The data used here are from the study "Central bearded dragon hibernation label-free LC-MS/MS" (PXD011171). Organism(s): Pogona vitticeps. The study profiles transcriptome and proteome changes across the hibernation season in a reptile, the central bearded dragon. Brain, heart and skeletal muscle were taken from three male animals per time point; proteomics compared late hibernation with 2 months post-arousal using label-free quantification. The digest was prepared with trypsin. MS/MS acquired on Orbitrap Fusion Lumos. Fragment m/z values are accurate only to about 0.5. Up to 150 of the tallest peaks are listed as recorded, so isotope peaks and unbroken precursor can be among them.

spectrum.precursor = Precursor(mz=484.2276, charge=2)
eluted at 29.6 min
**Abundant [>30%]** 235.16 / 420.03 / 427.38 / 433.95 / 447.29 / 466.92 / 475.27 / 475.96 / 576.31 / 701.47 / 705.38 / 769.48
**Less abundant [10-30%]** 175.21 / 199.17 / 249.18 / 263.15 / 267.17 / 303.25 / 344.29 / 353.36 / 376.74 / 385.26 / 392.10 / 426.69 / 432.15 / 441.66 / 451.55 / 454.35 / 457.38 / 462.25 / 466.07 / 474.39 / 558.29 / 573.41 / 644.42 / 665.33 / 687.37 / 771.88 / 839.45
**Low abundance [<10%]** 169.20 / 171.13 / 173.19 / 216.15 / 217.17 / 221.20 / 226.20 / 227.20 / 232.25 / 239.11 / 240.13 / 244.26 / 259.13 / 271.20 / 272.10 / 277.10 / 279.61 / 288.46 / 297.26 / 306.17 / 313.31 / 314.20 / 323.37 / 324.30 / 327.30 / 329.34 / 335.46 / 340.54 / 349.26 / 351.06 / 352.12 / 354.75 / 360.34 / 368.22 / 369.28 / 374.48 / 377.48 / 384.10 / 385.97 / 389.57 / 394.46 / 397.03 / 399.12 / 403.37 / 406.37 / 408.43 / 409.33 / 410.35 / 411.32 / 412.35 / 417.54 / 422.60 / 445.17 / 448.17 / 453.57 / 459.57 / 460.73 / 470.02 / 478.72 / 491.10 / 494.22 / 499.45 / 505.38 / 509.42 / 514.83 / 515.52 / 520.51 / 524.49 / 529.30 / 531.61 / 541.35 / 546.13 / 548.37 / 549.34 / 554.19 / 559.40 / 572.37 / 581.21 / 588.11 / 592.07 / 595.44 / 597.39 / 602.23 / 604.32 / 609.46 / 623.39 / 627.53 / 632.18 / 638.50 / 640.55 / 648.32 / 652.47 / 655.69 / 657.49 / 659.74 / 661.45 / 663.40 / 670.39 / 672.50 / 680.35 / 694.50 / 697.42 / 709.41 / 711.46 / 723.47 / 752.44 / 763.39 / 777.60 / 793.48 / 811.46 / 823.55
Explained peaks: {"175.21": "y1", "232.25": "y2", "235.16": "a2", "263.15": "b2", "353.36": "y6^2", "360.34": "y3", "392.10": "b3", "426.69": "y7^2", "447.29": "y4", "448.17": "y4 iso1", "475.27": "prec-18^2", "558.29": "y5-18", "576.31": "y5", "687.37": "y6-18", "705.38": "y6"}
Suggested sequence: DFEESKGR (confidence 99%)
Modified residues: none
Formula: C40H62N12O16
Monoisotopic mass: 966.4407 Da
Explained intensity: 28%
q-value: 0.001
Protein match: Nebulette isoform X10 (NEBL, A0ABM5GNG1)
Position in protein: 89-96
Order taken from the database: none